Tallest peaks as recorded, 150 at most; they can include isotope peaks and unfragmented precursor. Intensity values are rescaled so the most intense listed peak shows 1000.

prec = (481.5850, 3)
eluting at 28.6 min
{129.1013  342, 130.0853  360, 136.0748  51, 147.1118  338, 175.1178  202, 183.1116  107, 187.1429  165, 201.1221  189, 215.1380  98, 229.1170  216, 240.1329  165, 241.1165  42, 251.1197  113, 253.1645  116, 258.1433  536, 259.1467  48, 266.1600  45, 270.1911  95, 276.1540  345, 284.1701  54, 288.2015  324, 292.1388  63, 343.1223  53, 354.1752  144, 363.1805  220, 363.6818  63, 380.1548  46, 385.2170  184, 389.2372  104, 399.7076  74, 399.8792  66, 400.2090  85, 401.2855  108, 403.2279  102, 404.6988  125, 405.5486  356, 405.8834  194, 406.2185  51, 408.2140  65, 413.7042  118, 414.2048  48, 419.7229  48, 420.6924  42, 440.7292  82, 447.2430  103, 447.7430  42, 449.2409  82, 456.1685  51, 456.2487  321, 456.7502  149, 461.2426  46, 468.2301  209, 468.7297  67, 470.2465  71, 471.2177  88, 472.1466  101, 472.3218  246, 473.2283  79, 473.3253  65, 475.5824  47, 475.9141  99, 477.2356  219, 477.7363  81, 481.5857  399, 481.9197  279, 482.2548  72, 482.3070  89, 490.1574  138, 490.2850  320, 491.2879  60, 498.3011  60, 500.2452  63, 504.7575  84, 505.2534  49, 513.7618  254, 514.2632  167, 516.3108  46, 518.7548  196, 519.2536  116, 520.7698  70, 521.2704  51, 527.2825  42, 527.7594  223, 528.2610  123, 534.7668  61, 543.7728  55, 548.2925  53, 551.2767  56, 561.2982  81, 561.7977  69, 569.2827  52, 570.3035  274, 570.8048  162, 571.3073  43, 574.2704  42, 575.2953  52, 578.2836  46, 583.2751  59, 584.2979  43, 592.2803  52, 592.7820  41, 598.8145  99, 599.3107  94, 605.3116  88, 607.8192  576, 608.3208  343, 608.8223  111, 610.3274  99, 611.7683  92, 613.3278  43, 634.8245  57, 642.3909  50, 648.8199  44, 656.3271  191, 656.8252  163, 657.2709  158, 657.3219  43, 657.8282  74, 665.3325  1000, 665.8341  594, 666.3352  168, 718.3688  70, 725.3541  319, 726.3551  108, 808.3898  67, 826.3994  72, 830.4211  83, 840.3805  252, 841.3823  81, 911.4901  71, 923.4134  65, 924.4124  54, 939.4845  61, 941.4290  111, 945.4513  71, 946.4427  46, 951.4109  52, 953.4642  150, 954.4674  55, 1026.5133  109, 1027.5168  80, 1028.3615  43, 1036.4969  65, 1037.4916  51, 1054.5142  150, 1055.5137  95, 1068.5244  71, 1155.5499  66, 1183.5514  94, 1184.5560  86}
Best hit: LDLRDD[Dehydrated]KDTIEK
Assignment confidence: 0.60
Other contenders: LDLRD[Dehydrated]DKDTIEK 0.25
Too few site-determining ions to place the modification firmly.
Peak annotations, taking the likeliest candidate:
  129.1013 y1-H2O
  130.0853 y1-NH3
  147.1118 y1
  187.1429 internal TI-CO
  201.1221 a2
  215.1380 internal TI
  229.1170 b2
  258.1433 y2-H2O
  259.1467 y2-H2O M+1
  270.1911 internal LR
  276.1540 y2
  385.2170 internal DLR
  389.2372 y3
  405.5486 y10 3+
  405.8834 y10 3+ M+1
  406.2185 y10 3+ M+2
  419.7229 b7 2+
  456.1685 internal DD[Dehydrated]KD
  468.2301 b8-H2O 2+
  468.7297 b8-H2O 2+ M+1
  473.2283 y8 2+
  475.5824 p-H2O 3+
  475.9141 p-NH3 3+
  477.2356 b8 2+
  477.7363 b8 2+ M+1
  481.5857 p 3+
  481.9197 p 3+ M+1
  482.2548 p 3+ M+2
  490.2850 y4
  491.2879 y4 M+1
  498.3011 b4
  500.2452 internal DLRD
  518.7548 b9-H2O 2+
  519.2536 b9-H2O 2+ M+1
  527.7594 b9 2+
  528.2610 b9 2+ M+1
  551.2767 y9 2+
  575.2953 b10-H2O 2+
  584.2979 b10 2+
  598.8145 y10-H2O 2+
  599.3107 y10-H2O 2+ M+1
  605.3116 y5
  607.8192 y10 2+
  608.3208 y10 2+ M+1
  608.8223 y10 2+ M+2
  613.3278 b5
  648.8199 b11 2+
  656.3271 y11-H2O 2+
  656.8252 y11-H2O 2+ M+1
  657.3219 y11-H2O 2+ M+2
  665.3325 y11 2+
  665.8341 y11 2+ M+1
  666.3352 y11 2+ M+2
  830.4211 y7
  945.4513 y8
  953.4642 b8
  954.4674 b8 M+1
  1026.5133 a9
  1027.5168 a9 M+1
  1036.4969 b9-H2O
  1037.4916 b9-H2O M+1
  1054.5142 b9
  1055.5137 b9 M+1

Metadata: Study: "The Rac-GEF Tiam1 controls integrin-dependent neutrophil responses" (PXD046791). Taxonomy: Mus musculus. Digested with trypsin. Fragmentation: HCD; instrument: Orbitrap Fusion Lumos.